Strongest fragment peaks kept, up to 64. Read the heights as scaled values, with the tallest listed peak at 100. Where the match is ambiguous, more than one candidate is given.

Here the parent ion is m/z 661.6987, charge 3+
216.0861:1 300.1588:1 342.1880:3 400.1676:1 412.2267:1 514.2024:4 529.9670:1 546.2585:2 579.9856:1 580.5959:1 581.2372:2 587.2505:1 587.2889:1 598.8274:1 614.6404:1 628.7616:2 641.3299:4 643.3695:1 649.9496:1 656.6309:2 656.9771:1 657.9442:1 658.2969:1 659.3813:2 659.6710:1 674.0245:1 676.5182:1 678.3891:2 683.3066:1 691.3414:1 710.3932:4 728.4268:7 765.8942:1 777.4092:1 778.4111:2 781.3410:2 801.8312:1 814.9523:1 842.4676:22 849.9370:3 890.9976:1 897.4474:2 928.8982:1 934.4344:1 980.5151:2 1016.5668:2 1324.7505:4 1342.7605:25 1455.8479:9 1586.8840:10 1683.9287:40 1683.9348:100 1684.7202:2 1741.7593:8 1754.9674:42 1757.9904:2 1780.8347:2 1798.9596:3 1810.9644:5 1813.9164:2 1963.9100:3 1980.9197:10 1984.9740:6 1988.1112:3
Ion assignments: 659.3813 -> y6 | 1016.5668 -> y9 +PPY | 643.3695 -> y11^2 +LR | 1342.7605 -> y12 +G | 1455.8479 -> y13 +L | 728.4268 -> y13^2 | 1586.8840 -> y14 +M | 1683.9348 -> y15 +P | 842.4676 -> y15^2 | 1754.9674 -> y16 +A | 300.1588 -> b3 +DIA | 641.3299 -> b6 +PML | 1324.7505 -> y12-18
Match: DIAPMLGLRPPYGEGIRK (90%)
PTMs: none | Calculated mass: 1982.0772 Da | Intensity explained: 60% | Source protein: Probable coniferyl aldehyde dehydrogenase (calB, Q9A777) | Species: Caulobacter vibrioides | Measured neutral mass: 1982.074 Da | Order not shown by the fragments: D1-I2, L8-R9, P10-Y12, G13-K18

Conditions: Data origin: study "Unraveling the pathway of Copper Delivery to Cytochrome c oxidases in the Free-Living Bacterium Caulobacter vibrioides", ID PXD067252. Organism(s): Caulobacter vibrioides NA1000. The digesting enzyme was trypsin. The instrument was timsTOF Pro.